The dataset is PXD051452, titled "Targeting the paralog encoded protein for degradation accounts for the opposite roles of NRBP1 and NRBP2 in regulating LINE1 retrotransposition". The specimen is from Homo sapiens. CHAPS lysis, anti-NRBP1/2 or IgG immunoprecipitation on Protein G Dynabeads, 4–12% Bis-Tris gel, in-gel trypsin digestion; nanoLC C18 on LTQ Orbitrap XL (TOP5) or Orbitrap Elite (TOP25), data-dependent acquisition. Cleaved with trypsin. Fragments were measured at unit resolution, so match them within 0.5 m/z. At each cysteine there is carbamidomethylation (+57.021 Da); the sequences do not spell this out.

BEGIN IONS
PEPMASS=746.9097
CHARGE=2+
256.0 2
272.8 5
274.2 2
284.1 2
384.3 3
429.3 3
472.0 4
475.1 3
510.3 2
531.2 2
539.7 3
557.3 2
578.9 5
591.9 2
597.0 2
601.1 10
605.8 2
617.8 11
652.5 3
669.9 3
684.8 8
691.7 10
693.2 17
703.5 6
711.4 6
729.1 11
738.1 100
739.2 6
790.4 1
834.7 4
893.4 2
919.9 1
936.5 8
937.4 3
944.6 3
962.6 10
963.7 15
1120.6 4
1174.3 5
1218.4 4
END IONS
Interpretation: no confident match
Precursor neutral mass: 1491.805 Da